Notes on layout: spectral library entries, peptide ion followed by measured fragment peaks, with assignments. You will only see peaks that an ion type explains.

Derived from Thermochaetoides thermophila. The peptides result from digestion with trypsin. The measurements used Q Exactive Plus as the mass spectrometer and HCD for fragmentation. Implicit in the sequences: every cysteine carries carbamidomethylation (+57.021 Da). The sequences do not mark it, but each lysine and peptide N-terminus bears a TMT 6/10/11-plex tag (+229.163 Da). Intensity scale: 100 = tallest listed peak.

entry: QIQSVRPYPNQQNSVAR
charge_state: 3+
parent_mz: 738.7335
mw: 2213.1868
MZ: [175.118,230.170,358.227,507.259,599.369,601.348,668.394,686.402,706.895,715.373,732.727,733.062,770.924,785.470,808.417,834.952,872.444,891.980,916.455,924.545,926.484,928.989,935.492,935.992,985.020,1013.508,1020.539,1021.039,1184.651,1273.625]
int: [100,85,37,23,29,35,13,43,14,16,26,72,18,16,17,18,27,24,13,37,18,63,38,61,38,66,36,53,13,75]
label: ["y1","tag ion","b1","y9^2","b3","b8^2","b4-H2O","b4","b10^2","y12^2","p-H2O^3","p-NH3^3","b11^2","b5","y14^2","b12^2","y15^2","b13^2","y8","b6-NH3","b14-H2O^2","y16^2","b14^2","b14^2 M+1","b15^2","y9","b16^2","b16^2 M+1","b8-NH3","y11"]
Conf.: firm, 99%